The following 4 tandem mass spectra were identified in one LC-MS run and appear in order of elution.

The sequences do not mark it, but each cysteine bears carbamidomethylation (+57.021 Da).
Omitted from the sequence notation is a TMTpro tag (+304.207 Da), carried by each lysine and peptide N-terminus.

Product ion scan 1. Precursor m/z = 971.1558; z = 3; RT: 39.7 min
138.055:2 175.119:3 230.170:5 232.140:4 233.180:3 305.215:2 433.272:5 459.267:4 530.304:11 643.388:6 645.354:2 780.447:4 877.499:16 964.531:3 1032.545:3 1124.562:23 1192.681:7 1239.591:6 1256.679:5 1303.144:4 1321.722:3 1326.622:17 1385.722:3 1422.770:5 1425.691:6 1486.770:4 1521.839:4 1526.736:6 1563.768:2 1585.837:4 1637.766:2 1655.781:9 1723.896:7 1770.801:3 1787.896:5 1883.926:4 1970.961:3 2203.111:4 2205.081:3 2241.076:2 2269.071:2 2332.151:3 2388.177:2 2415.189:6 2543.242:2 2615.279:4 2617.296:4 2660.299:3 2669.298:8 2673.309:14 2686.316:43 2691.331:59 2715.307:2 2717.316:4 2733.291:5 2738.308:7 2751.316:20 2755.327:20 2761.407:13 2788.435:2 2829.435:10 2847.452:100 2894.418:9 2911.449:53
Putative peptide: QM[Oxidation]EKDETVSDCSPHIANIGR (confidence 99%)
Fragment annotation: 175.119 [y1], 232.140 [y2], 305.215 [tag ion], 433.272 [b1], 459.267 [y4], 530.304 [y5], 643.388 [y6], 645.354 [b3-64], 780.447 [y7], 877.499 [y8], 964.531 [y9], 1124.562 [y10], 1192.681 [b5-64], 1239.591 [y11], 1256.679 [b5], 1321.722 [b6-64], 1326.622 [y12], 1385.722 [b6], 1422.770 [b7-64], 1425.691 [y13], 1486.770 [b7], 1521.839 [b8-64], 1526.736 [y14], 1585.837 [b8], 1637.766 [y15-18], 1655.781 [y15], 1723.896 [b10-64], 1770.801 [y16], 1787.896 [b10], 1883.926 [b11-64], 1970.961 [b12-64], 2203.111 [y17], 2205.081 [b14-64], 2241.076 [a14], 2269.071 [b14], 2332.151 [y18], 2415.189 [y19-64], 2911.449 [parent]

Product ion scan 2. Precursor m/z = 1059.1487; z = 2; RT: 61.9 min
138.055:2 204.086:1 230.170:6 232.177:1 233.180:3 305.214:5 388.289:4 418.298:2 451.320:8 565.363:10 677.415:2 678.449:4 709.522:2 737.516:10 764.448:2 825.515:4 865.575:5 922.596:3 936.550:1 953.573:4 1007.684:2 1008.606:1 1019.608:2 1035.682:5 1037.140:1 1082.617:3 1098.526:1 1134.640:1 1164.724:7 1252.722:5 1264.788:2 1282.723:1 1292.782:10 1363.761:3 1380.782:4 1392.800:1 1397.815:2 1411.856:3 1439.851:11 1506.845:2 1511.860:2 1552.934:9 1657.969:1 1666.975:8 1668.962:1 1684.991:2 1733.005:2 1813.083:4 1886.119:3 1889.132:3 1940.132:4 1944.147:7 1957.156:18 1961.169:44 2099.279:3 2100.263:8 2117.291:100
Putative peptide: KQGLEQFINK (confidence 99%)
Fragment annotation: 305.214 [tag ion], 451.320 [y1], 565.363 [y2], 678.449 [y3], 709.522 [a1], 737.516 [b1], 825.515 [y4], 865.575 [b2], 922.596 [b3], 936.550 [y5-17], 953.573 [y5], 1007.684 [a4], 1035.682 [b4], 1082.617 [y6], 1164.724 [b5], 1252.722 [y8], 1264.788 [a6], 1292.782 [b6], 1363.761 [y9-17], 1380.782 [y9], 1411.856 [a7], 1439.851 [b7], 1552.934 [b8], 1666.975 [b9], 2117.291 [parent]

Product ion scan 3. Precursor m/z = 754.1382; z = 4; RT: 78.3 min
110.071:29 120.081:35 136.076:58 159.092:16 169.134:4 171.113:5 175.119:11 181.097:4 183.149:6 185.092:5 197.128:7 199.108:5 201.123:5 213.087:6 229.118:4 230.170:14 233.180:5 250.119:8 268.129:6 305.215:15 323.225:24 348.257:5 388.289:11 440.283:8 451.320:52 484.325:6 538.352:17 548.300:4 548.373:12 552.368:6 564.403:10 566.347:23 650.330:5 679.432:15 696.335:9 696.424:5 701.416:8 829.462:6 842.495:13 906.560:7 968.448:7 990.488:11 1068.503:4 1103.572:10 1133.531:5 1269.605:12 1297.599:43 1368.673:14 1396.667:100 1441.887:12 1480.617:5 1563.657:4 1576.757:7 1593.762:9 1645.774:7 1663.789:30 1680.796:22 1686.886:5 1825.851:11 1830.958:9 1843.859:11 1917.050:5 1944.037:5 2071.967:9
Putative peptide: RNEDEEGYVPTSYVEVYLDK (confidence 90%)
Fragment annotation: 136.076 [immonium Y], 169.134 [int. VP-28], 171.113 [int. PT-28], 181.097 [int. PT-18], 197.128 [int. VP], 199.108 [int. PT], 201.123 [int. VE-28], 229.118 [int. VE], 305.215 [tag ion], 451.320 [y1], 566.347 [y2], 679.432 [y3], 842.495 [y4], 1269.605 [a8], 1297.599 [b8], 1368.673 [a9], 1396.667 [b9], 1576.757 [b11-18], 1663.789 [b12-18]

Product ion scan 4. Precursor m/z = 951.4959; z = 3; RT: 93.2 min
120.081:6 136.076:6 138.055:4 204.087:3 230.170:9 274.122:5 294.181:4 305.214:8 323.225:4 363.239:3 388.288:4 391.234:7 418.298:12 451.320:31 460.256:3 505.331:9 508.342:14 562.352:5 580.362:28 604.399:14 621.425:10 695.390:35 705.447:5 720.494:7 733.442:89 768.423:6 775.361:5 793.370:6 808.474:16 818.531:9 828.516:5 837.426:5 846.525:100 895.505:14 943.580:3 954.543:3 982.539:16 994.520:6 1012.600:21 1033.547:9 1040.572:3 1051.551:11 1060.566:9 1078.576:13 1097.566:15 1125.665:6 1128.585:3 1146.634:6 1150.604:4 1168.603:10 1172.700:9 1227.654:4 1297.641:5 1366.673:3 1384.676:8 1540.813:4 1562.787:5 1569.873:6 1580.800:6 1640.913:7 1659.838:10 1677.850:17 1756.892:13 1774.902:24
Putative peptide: GSADTTITISDEDFM[Oxidation]EVVLGK (confidence 90%)
Fragment annotation: 120.081 [immonium F], 305.214 [tag ion], 451.320 [y1], 508.342 [y2], 604.399 [y3-17], 621.425 [y3], 720.494 [y4], 837.426 [b6], 1033.547 [b8-18], 1051.551 [b8], 1146.634 [b9-18]

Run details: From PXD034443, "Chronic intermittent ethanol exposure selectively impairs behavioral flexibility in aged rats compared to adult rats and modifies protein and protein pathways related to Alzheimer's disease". The biological material was derived from Rattus norvegicus. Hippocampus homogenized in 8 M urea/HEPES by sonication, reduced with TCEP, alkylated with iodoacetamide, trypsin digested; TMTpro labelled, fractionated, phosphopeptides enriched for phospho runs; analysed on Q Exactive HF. Sample details: material: hippocampus; time: young adult (8 weeks old at start); tmt mix: ethanol gavage and water gavage rats; fraction: 17. The peptides come from proteins digested with trypsin. Mass spectrometer used: Q Exactive HF.